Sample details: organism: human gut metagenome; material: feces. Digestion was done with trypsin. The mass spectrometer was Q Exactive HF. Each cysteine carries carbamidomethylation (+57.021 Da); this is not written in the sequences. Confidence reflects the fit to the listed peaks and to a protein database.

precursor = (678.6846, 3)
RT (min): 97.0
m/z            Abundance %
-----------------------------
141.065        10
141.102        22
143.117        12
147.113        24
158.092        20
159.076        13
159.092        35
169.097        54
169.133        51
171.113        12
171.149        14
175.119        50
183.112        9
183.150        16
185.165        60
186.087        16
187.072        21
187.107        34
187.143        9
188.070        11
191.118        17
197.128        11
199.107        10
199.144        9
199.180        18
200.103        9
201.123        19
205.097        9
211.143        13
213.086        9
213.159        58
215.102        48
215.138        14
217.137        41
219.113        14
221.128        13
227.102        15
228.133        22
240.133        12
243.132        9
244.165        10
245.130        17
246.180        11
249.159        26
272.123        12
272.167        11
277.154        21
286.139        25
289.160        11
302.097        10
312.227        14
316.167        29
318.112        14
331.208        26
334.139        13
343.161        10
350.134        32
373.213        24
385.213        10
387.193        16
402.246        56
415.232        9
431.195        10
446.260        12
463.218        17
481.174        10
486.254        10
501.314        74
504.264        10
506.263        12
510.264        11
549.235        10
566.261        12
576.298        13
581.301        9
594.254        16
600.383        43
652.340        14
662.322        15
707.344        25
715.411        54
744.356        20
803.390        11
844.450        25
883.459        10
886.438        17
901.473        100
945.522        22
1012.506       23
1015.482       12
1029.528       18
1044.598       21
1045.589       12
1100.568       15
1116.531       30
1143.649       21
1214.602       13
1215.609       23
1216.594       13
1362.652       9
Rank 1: LM(ox)GEFLINAQGEDVVAGVR, very high
Modified residues: oxidation on M2
Molecular formula: C88H144N24O29S
Precursor mass error: +3.3 ppm
Intensity explained: 34%
Neutral mass: 2033.032 Da
What each peak is:
158.092  y1-NH3
175.119  y1
197.128  b2-CH4SO
228.133  internal-VAG
302.097  internal-GED
331.208  y3
334.139  internal-GEF
385.213  y4-NH3
402.246  y4
481.174  internal-M(ox)GEF
501.314  y5
506.263  y10-H2O^2
566.261  a5
594.254  b5
600.383  y6
707.344  b6
715.411  y7
844.450  y8
883.459  y9-H2O
901.473  y9
1012.506  y10-NH3
1029.528  y10
1100.568  y11
1116.531  b10-NH3
1214.602  y12